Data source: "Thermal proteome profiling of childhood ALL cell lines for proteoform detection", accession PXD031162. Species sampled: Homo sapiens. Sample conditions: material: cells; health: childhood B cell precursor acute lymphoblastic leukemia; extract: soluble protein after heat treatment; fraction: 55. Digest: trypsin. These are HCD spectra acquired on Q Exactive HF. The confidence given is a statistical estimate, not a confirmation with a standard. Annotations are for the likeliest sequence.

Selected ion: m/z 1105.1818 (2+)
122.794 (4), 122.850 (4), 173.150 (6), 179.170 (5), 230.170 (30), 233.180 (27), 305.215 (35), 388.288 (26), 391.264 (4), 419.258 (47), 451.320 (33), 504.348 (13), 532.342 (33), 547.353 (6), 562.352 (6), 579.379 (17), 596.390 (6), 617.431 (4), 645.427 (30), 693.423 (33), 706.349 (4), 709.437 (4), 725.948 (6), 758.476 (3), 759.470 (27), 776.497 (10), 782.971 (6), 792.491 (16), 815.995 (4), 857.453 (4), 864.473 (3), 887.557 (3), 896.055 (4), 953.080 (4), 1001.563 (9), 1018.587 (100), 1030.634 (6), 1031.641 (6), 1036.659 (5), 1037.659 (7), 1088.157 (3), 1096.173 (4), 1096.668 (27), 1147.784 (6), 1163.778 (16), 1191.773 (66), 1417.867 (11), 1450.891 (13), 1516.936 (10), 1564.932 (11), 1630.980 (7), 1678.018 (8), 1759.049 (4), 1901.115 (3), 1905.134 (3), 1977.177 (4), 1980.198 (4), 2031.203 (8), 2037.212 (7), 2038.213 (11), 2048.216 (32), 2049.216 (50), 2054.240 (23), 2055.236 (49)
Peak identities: 1018.587 y6, 1191.773 b5, 419.258 b1, 305.215 intact tag, 693.423 y3, 451.320 y1, 532.342 b2, 645.427 b3, 1096.668 precursor-NH3++, 759.470 b4, 579.379 y2, 792.491 y4, 1163.778 a5, 504.348 a2, 1450.891 y7, 1417.867 b7, 1564.932 y8, 1516.936 b8, 1001.563 y6-NH3, 1678.018 y9, 1630.980 b9, 725.948 y7++, 547.353 int. NK(tmtpro), 782.971 y8++, 596.390 b5++, 562.352 y2-NH3, 1096.173 precursor-H2O++, 1759.049 b10, 617.431 a3, 709.437 b7++, 896.055 y10++, 391.264 a1, 815.995 b9++, 758.476 int. K(tmtpro)PEV
Match: (tmtpro)-NILNK(tmtpro)PEVNQK(tmtpro)
Posterior probability: 0.99
Modifications: a TMTpro tag on the N-terminus, a TMTpro tag on K5 and a TMTpro tag on K11 | Monoisotopic mass: 2208.3412 Da | Share of listed intensity explained: 63% | Backbone bonds with an ion: 9 of 10 | Protein's organism: Homo sapiens | Order not shown by the fragments: P6-E7